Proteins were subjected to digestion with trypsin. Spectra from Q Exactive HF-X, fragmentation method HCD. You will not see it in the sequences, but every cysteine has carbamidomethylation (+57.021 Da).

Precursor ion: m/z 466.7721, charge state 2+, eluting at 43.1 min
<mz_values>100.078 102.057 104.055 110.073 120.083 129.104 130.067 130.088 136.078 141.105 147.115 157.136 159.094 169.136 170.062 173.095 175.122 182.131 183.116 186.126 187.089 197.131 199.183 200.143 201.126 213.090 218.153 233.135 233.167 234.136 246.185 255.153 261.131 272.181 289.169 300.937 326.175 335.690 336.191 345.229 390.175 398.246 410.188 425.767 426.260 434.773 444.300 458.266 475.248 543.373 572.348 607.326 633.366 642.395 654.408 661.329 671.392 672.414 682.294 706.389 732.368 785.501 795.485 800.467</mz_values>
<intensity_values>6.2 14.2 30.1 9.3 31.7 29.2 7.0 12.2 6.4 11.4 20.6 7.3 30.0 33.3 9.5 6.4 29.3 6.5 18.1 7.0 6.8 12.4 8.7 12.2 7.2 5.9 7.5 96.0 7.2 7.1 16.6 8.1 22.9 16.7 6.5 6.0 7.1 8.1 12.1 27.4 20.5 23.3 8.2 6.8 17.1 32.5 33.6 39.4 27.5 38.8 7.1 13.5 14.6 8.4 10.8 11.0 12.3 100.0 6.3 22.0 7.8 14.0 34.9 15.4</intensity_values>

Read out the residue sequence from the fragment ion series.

Precursor record: m/z 466.7721 | charge 2+ | neutral mass 931.530 Da.

y ladder as read from the C-terminus, with water plus a proton (19.018) as the base:
y1 175.122: +156.104 = R
y3 345.229: +170.107 = a gap, perhaps A + V, or G + L/I
y4 444.300: +99.071 = V
y5 543.373: +99.073 = V
y6 672.414: +129.041 = E
y7 785.501: +113.087 = L/I
Spacing between the final y ion and MH+: 147.04 = M(+15.99)

The b-ion series, read from the N-terminus, with a start of 1.007 (one proton):
b2 261.131: +260.124 = a gap, perhaps L/I + M(+15.99), or P + Y
b3 390.175: +129.044 = E

What the steps support is M(ox)LEVV[170.107]R; they leave the rest open. Read L as L or I.

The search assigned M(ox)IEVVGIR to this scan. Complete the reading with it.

GI accounts for the 170.107 gap (calc. 170.106).
Whole peptide: calculated 931.516 Da, measured 931.530.

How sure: 99%
Labelled peaks:
- 175.122: y(1) +R
- 345.229: y(3) +GI
- 444.300: y(4) +V
- 543.373: y(5) +V
- 672.414: y(6) +E
- 785.501: y(7) +I
- 261.131: b(2) +M(ox)I
- 390.175: b(3) +E
- 654.408: y(6)-H2O
- 197.131: b(2)-CH4SO
- 326.175: b(3)-CH4SO
- 233.135: a(2)
- 434.773: precursor-CH4SO++
- 102.057: imm. E
- 104.055: imm. M